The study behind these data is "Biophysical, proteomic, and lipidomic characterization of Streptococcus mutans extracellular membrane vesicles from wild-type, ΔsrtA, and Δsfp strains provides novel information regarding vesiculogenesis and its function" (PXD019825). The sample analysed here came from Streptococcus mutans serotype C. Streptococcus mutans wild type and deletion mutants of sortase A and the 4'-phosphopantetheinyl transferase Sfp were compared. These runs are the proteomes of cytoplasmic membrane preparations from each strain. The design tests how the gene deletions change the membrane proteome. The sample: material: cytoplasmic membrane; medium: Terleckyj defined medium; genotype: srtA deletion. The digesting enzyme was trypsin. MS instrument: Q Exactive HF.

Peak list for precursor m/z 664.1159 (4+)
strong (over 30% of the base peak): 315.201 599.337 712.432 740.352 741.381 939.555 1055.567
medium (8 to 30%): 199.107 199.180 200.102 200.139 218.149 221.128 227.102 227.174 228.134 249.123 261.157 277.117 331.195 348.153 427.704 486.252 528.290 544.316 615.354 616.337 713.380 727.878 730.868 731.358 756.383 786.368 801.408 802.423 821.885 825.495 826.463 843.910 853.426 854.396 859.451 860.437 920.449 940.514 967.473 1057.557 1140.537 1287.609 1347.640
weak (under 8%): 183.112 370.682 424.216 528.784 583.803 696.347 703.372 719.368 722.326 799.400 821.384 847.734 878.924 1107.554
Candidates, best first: {"IIKEDILNLFEAAQPVKDVSDPAK": "99%"}
Mods: none
Formula: C120H197N29O38
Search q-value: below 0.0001
Neutral mass: 2652.434 Da
Explained peaks:
m/z 199.180: a2
m/z 200.102: internal AQ
m/z 200.139: y2-H2O
m/z 218.149: y2
m/z 227.174: b2
m/z 228.134: internal LN
m/z 249.123: internal FE-CO
m/z 261.157: internal LF
m/z 277.117: internal FE
m/z 315.201: y3
m/z 348.153: internal FEA
m/z 486.252: internal IKED
m/z 528.290: y10²⁺
m/z 583.803: y11-NH3²⁺
m/z 599.337: b5
m/z 616.337: y6
m/z 712.432: b6
m/z 719.368: y14-NH3²⁺
m/z 727.878: y14²⁺
m/z 731.358: y7
m/z 801.408: y15²⁺
m/z 825.495: b7
m/z 859.451: y8
m/z 939.555: b8
m/z 940.514: y9-H2O
m/z 1055.567: y10